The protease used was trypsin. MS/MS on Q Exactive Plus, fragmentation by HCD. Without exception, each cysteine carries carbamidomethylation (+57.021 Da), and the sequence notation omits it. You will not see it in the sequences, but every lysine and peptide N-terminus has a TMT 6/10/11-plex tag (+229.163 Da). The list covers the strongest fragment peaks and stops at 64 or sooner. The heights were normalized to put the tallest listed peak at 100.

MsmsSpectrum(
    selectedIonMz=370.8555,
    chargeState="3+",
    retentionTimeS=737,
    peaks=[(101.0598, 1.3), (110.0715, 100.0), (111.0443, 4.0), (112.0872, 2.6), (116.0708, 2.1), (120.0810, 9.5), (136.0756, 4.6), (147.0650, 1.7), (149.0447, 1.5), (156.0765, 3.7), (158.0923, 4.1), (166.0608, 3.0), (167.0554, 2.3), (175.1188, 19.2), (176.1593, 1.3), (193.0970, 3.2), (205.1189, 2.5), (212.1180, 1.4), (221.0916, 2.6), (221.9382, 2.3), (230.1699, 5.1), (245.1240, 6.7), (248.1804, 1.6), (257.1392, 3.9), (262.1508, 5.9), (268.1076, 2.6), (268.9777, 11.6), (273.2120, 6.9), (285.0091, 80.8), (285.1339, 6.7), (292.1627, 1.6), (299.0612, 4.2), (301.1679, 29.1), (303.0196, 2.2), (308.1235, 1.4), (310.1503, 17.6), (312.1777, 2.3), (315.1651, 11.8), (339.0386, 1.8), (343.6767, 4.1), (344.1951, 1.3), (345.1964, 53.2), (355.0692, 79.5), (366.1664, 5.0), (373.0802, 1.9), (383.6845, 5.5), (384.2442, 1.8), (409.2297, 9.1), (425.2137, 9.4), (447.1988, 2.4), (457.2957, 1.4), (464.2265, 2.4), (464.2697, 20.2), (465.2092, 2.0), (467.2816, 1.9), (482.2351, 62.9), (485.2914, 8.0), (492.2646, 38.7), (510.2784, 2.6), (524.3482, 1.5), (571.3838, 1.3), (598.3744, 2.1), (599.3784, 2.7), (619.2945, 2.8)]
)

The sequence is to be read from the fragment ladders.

Neutral precursor mass: 1109.545 Da, from m/z 370.8555 at charge 3+.

Series: y; read from: C-terminus; start: water plus a proton (19.018):
y1 175.1188: +156.1010 = R
y2 262.1508: +87.0320 = S
y3 425.2137: +163.0629 = Y
y4 482.2351: +57.0214 = G
y5 619.2945: +137.0594 = H
Gap from the last y ion to MH+: 491.26 = a mass that would fit D + F, or M + M, after taking off the terminal +229.16

For the b series, read from the N-terminus and start from a proton (1.007):
b1 345.1964: +344.1891 = D with the terminal +229.16
b2 492.2646: +147.0682 = F

The match is DFHGYSR (calculated mass 1109.546 Da).

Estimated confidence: 0.99
Labelled peaks: y1 at 175.1188; y2 at 262.1508; y3 at 425.2137; y4 at 482.2351; y5 at 619.2945; y5^2 at 310.1503; y6^2 at 383.6845; b1 at 345.1964; b2 at 492.2646; b3^2 at 315.1651; b4^2 at 343.6767; y1-NH3 at 158.0923; y2-NH3 at 245.1240; y4-H2O at 464.2265; y4-NH3 at 465.2092; a2 at 464.2697; int GY-CO at 193.0970; int GY at 221.0916; int FH-CO at 257.1392; int FH at 285.1339; int GYS at 308.1235; imm H at 110.0715; imm R-NH3 at 112.0872; imm F at 120.0810; imm Y at 136.0756; whole tag at 230.1699